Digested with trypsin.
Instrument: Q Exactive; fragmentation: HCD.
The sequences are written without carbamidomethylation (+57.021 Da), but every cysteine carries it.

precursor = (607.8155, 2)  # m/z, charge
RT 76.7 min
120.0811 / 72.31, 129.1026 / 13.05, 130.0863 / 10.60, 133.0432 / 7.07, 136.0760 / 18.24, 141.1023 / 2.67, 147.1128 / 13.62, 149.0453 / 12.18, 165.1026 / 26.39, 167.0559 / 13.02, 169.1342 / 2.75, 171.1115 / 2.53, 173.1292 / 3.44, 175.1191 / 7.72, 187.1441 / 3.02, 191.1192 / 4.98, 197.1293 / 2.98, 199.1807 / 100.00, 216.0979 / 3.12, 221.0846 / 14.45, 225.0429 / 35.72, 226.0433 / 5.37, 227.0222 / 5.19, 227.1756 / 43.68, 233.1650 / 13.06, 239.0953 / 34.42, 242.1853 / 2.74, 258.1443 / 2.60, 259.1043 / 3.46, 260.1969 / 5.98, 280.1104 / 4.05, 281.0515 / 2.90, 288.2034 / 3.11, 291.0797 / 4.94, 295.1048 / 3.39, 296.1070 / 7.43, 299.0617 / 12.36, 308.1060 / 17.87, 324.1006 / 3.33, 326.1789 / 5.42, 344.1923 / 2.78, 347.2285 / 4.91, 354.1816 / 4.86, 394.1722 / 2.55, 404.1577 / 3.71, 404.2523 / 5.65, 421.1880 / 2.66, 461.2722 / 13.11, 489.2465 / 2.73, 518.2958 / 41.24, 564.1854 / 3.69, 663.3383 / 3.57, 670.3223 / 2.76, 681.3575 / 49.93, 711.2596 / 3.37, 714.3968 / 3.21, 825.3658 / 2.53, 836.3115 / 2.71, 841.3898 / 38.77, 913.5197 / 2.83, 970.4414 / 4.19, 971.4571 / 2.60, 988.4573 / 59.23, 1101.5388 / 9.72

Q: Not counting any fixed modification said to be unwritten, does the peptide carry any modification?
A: None.

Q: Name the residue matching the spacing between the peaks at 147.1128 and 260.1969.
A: The residue matching the gap of 113.0841 is leucine or isoleucine (L/I), residue mass 113.0841.

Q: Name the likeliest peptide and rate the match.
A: ILFCYGGGSIK
How sure: firm, 99%

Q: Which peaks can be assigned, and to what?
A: 199.1807 a2, 120.0811 imm F, 988.4573 y9, 681.3575 y7, 227.1756 b2, 518.2958 y6, 841.3898 y8, 136.0760 imm Y, 308.1060 internal FC, 147.1128 y1, 461.2722 y5, 129.1026 y1-18, 130.0863 y1-17, 1101.5388 y10, 296.1070 internal CY-28, 133.0432 imm C(cam), 260.1969 y2, 404.2523 y4, 347.2285 y3, 970.4414 y9-18, 280.1104 internal FC-28, 259.1043 internal GGGS, 324.1006 internal CY, 242.1853 y2-18, 421.1880 internal LFC, 258.1443 internal GSI

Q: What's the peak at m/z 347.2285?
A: The peak at m/z 347.2285 is the ion y3, which here means the last 3 residues (SIK), charge 1+.